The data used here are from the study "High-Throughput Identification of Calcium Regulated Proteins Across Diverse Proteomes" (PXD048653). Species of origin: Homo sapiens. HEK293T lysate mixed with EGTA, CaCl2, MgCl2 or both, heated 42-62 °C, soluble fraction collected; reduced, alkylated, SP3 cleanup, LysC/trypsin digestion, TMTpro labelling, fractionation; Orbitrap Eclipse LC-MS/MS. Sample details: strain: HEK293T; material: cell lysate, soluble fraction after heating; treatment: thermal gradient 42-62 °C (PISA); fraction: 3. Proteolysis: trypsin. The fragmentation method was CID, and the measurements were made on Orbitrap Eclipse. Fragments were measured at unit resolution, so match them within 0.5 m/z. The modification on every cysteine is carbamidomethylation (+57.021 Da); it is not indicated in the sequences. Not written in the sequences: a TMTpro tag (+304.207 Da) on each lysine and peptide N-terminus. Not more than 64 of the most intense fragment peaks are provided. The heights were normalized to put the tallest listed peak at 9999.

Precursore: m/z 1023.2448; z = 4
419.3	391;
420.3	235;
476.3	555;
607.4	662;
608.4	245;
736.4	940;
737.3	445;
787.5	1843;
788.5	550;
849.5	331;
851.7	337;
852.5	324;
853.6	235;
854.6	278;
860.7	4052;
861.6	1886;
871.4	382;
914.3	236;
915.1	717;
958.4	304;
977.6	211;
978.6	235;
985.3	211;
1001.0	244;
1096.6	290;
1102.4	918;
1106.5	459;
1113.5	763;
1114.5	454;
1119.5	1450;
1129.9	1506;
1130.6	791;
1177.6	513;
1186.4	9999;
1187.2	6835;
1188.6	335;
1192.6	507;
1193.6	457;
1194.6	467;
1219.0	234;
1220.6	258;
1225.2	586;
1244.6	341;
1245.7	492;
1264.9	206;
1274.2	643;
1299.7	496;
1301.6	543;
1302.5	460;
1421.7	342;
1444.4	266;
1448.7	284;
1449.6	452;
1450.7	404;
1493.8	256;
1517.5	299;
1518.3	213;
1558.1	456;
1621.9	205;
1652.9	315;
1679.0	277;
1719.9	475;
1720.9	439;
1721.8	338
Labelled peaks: 1186.4 b21++ or y33+++; 860.7 y14++; 787.5 b5+; 1129.9 b20++; 736.4 y6+; 607.4 y5+; 476.3 y4+; 788.5 b5+ M+1; 1719.9 y14+; 1106.5 y9+; 737.3 y6+ M+1; 1720.9 y14+ M+1; 419.3 y3+; 1188.6 y20++; 849.5 y7+; 1493.8 y12+; 608.4 y5+ M+1; 977.6 y8+
Possible peptides:
1) DNPGVPGNAGPPSHIIGDEEIPENCLEQLEMGFPR [strong, 90%]
PTMs: only the fixed ones
Chemical formula: C170[13C]7H274N46[15N]2O59S2
Calculated monoisotopic mass: 4088.9533 Da
Matched intensity: 47%
Cleavages seen: 12 of 34
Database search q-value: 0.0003
Taxon: Homo sapiens
Measured neutral mass: 4088.950 Da